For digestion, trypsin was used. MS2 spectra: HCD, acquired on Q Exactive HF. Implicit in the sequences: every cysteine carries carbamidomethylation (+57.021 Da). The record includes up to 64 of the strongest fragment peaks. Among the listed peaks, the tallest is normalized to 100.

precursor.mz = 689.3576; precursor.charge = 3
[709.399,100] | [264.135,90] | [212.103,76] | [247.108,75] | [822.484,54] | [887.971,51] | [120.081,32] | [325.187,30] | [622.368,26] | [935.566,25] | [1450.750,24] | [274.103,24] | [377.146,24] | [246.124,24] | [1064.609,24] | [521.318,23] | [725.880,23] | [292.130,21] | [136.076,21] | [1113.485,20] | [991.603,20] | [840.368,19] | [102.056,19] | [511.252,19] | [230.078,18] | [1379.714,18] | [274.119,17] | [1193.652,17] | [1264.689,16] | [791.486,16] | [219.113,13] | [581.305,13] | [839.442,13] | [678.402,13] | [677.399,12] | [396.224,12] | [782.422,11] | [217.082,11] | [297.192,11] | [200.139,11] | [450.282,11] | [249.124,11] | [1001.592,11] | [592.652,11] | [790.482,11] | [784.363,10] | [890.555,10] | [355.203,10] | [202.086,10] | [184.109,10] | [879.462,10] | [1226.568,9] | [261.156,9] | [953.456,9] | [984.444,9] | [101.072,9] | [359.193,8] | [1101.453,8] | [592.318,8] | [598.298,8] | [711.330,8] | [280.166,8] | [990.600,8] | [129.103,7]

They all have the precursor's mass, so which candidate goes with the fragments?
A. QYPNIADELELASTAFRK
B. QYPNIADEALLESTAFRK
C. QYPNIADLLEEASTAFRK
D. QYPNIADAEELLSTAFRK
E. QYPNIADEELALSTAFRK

Option D, QYPNIADAEELLSTAFRK.

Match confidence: high, 99%
Fragment matches: 709.40 [y6+] | 264.14 [a2+] | 212.10 [int(PN)] | 822.48 [y7+] | 887.97 [y16++] | 120.08 [imm F] | 325.19 [int(PNI)] | 622.37 [y5+] | 935.57 [y8+] | 1450.75 [y13+] | 1064.61 [y9+] | 521.32 [y4+] | 725.88 [y13++] | 292.13 [b2+] | 136.08 [imm Y] | 1113.49 [b10-H2O+] | 102.06 [imm E] | 511.25 [int(PNIAD)] | 1379.71 [y12+] | 274.12 [b2-H2O+] | 1193.65 [y10+] | 1264.69 [y11+] | 219.11 [int(AF)] | 839.44 [y15++] | 396.22 [int(PNIA)] | 782.42 [y14++] | 450.28 [y3+] | 592.65 [y16+++ isotope] | 784.36 [b7-H2O+] | 355.20 [y6++] | 184.11 [int(PN-CO)] | 879.46 [y16-NH3++] | 1226.57 [b11-H2O+] | 984.44 [b9-H2O+] | 101.07 [a1+] | 592.32 [y16+++] | 598.30 [b5-H2O+] | 129.10 [y1-H2O+]